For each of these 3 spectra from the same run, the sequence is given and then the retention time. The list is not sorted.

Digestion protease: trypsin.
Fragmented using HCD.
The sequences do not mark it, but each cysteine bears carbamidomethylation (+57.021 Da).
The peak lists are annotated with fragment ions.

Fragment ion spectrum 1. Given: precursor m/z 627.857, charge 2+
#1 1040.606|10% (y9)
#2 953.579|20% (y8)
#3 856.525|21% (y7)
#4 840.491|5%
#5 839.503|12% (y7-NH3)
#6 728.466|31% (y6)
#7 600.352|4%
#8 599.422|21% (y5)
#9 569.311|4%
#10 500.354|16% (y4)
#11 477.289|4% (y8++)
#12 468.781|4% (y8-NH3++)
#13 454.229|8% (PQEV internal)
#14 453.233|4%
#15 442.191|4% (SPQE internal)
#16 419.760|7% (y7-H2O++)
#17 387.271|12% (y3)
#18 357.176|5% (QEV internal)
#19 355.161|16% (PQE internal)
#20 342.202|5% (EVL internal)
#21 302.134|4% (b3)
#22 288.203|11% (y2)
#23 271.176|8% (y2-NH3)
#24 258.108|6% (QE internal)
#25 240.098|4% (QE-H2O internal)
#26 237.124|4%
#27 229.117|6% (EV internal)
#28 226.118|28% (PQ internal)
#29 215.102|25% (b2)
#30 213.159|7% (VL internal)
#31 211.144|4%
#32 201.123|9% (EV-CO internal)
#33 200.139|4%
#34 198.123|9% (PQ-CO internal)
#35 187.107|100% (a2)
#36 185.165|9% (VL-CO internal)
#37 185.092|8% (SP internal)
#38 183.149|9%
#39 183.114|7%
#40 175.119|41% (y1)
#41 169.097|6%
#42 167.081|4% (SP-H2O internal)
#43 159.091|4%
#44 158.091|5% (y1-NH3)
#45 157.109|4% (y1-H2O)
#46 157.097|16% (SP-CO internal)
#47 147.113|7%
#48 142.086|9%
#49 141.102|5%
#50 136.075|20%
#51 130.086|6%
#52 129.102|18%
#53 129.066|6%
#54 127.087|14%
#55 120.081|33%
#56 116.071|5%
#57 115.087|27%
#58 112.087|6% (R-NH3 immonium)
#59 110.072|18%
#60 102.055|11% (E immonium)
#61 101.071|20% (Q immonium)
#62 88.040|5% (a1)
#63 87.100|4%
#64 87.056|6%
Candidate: DVSPQEVLVIR
Certainty: 99%
Recorded at 45.6 min

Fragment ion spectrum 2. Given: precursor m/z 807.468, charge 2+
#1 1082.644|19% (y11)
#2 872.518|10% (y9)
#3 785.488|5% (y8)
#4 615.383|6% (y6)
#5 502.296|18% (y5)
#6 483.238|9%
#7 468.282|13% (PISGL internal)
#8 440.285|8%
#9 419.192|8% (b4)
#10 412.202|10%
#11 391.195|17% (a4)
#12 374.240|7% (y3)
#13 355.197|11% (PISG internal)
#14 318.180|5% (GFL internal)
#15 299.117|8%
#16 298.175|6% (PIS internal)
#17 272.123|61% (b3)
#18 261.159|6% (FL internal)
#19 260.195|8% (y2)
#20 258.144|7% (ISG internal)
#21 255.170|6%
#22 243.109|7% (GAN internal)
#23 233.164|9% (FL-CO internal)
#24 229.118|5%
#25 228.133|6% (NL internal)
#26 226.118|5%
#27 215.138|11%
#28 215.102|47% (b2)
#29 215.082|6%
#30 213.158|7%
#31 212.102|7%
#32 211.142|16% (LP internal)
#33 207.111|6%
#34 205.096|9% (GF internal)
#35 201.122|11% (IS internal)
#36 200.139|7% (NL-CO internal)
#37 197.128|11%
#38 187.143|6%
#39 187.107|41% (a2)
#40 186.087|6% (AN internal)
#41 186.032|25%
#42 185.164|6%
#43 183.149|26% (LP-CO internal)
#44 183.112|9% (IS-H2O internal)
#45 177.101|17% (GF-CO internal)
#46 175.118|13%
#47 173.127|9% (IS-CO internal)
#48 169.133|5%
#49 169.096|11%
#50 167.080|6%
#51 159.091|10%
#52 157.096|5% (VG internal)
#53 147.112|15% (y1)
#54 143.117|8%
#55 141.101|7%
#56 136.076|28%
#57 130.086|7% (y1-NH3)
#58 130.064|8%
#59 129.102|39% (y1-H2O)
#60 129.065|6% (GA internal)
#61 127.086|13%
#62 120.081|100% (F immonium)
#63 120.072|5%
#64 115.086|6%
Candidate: DVGFLPISGLIGANLK
Certainty: 99%
Recorded at 70.4 min

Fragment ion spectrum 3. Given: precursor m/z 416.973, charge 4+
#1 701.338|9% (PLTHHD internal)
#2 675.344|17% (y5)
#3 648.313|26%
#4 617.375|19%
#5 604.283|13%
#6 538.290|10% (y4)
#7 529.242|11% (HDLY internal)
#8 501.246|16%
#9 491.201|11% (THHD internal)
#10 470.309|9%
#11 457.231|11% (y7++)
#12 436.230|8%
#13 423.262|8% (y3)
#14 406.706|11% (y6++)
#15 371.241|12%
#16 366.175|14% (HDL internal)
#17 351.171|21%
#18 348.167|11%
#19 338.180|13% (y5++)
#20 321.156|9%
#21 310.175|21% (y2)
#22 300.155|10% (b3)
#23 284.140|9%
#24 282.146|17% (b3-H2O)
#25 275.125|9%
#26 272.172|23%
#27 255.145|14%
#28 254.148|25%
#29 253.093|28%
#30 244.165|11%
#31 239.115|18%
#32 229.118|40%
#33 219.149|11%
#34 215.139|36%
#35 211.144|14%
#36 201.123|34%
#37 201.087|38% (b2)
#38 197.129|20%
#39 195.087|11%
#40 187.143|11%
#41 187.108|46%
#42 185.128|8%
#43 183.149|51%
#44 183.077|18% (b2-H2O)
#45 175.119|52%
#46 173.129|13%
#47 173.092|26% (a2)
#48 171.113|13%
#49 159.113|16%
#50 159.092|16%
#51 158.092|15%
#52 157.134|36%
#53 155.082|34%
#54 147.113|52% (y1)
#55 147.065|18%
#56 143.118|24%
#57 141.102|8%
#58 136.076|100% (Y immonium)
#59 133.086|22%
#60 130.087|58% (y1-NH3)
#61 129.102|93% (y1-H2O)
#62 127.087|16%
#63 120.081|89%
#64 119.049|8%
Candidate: EAVELPLTHHDLYK
Certainty: 99%
Recorded at 33.7 min